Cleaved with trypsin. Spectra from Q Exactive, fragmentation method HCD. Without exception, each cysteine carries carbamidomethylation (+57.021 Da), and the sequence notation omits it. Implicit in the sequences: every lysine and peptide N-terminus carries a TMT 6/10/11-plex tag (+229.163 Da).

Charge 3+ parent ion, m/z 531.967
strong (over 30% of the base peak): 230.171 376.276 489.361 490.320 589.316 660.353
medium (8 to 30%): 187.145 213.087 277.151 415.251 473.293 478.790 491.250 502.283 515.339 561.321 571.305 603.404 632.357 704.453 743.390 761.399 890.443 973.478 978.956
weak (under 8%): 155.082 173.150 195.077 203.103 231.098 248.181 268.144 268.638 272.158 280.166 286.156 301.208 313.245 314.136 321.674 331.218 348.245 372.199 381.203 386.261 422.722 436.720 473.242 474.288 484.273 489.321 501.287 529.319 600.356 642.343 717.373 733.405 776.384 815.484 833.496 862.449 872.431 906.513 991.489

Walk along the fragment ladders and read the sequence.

The 3+ precursor ion, m/z 531.967, has neutral mass 1592.879 Da.

With water plus a proton (19.018) as the starting point, the y ladder from the C-terminus reads:
y1 376.276: +357.258 = K(+229.16)
y2 490.320: +114.044 = N
y3 603.404: +113.084 = L/I
y4 704.453: +101.049 = T
y5 833.496: +129.043 = E
MH+ minus the last y ion: 760.39 = an unresolved gap

Start at 1.007 (a proton) and follow the b series from the N-terminus:
b1 301.208: +300.201 = A with the terminal +229.16
b2 415.251: +114.043 = N
b3 502.283: +87.032 = S
b4 589.316: +87.033 = S
b5 660.353: +71.037 = A
b6 761.399: +101.046 = T
b7 890.443: +129.044 = E
b8 991.489: +101.046 = T
Step from the final b ion to the whole peptide (MH+ - H2O): 584.39 = an unresolved gap

The peptide that matches is ANSSATETINK, with a calculated mass of 1592.878 Da. These steps cannot tell L from I.

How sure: 0.99
Fragment matches:
- int TE-CO, 203.10
- int TE-H2O, 213.09
- intact tag, 230.17
- int TE, 231.10
- b1, 301.21
- y1, 376.28
- b2, 415.25
- y2-NH3, 473.29
- a3, 474.29
- b3-H2O, 484.27
- y2, 490.32
- b3, 502.28
- a4, 561.32
- b4-H2O, 571.31
- b4, 589.32
- y3, 603.40
- a5, 632.36
- b5-H2O, 642.34
- b5, 660.35
- y4, 704.45
- a6, 733.41
- b6-H2O, 743.39
- b6, 761.40
- y5-H2O, 815.48
- y5, 833.50
- a7, 862.45
- b7-H2O, 872.43
- b7, 890.44
- b8-H2O, 973.48
- b8, 991.49